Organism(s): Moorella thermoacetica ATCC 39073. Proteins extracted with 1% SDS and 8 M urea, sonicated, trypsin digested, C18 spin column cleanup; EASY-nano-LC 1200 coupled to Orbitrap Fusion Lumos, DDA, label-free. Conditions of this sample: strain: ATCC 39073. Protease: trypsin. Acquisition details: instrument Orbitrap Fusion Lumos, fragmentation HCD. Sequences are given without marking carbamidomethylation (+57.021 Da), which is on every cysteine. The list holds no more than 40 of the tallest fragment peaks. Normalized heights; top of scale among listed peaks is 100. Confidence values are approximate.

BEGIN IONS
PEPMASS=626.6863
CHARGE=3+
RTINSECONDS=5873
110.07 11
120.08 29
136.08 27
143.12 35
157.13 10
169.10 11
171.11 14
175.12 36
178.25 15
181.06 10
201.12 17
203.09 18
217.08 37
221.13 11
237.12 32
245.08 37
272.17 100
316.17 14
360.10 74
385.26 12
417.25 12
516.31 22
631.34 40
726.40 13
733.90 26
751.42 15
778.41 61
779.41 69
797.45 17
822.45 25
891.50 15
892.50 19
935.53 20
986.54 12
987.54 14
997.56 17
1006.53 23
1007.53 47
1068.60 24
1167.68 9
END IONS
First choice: IGLQPAMVASLAGHFPIR
Certainty: almost certain, 99%
Elemental formula: C86H140N24O21S
Monoisotopic mass: 1877.0346 Da
Mass error: +1.3 ppm
Share of listed intensity explained: 22%
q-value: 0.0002
Precursor neutral mass: 1877.037 Da
Cleavage: one end was not made by the enzyme
Order not fixed by the main ion series: I1-G2, L3-Q4, P5-V8, S10-L11, G13-F15, P16-I17
Assigned peaks: immonium H at 110.07; immonium F at 120.08; a2 at 143.12; b2 at 171.11; y1 at 175.12; y3 at 385.26; y6 at 726.40; y14++ at 733.90; y7 at 797.45; y9 at 997.56; y10 at 1068.60